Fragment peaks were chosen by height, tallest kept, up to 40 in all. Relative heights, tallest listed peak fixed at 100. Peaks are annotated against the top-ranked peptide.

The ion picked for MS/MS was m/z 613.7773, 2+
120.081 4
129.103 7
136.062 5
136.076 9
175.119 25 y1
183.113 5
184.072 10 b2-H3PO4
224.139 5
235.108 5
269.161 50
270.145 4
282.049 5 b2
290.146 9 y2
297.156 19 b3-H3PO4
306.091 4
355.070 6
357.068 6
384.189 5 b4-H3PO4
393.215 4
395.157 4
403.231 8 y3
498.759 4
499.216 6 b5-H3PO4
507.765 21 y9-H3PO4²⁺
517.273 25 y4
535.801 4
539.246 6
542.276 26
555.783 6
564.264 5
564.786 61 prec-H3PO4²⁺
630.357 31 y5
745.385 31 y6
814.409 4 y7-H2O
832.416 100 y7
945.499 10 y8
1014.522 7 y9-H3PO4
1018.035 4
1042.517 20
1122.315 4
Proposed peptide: NS(ph)LSDLNIDR
Certainty: high, 99%
Also possible: none
Monoisotopic mass: 1225.5340 Da
Precursor error: +4.9 ppm
Intensity explained: 66%
Backbone bonds with an ion: 8 of 9
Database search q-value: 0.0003
Protein match: Rho GTPase-activating protein 35 (Arhgap35, Q91YM2)
Organism: Mus musculus
Neutral mass: 1225.540 Da
Residues the ladder does not order: N1-S2

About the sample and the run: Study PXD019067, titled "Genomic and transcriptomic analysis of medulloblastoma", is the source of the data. Species of origin: Mus musculus. Conditions of this sample: material: cerebellar neural progenitor cells (primary culture); extract: phosphopeptides. Peptides were produced with trypsin as the protease. Mass spectrometer used: LTQ Orbitrap Elite.